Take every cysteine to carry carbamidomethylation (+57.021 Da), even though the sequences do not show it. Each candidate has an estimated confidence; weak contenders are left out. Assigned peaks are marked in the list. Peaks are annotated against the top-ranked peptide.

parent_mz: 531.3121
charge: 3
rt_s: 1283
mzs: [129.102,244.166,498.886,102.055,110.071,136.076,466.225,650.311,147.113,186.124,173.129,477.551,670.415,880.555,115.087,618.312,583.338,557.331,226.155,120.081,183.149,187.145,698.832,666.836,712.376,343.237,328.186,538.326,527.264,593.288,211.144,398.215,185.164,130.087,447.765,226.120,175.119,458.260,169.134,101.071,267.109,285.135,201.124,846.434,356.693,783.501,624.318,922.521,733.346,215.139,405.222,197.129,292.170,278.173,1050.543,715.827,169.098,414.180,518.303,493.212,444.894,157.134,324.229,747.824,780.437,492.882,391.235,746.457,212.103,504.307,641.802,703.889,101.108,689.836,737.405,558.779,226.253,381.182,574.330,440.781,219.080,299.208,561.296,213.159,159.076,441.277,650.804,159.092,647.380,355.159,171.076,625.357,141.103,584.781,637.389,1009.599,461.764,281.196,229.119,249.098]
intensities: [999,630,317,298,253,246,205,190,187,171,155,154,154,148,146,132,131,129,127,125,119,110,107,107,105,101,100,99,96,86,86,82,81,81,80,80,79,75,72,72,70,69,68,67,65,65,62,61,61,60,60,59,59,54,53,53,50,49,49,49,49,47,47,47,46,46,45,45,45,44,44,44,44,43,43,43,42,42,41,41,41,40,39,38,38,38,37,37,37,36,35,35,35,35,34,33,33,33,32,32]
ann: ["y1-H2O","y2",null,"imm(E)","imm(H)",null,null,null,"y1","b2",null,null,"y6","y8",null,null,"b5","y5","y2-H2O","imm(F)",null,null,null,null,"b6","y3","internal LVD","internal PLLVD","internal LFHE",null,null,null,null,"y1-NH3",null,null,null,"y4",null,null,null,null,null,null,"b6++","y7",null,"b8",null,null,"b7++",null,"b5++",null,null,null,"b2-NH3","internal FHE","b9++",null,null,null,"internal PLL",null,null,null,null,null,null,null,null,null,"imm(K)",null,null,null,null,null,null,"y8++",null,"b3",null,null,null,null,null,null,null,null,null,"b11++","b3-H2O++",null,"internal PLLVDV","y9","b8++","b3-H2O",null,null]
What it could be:
  GKLFHEPLLVDVPK: near certain, 99%
Modified residues: none; Calculated monoisotopic mass: 1590.9134 Da; Error: +0.7 ppm; Share of listed intensity explained: 51%; Cleavages seen: 11 of 13; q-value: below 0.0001; Stretches of unproven order: G1-K2, F4-H5

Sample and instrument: The sample was digested using trypsin. The measurements were made on Orbitrap Exploris 480.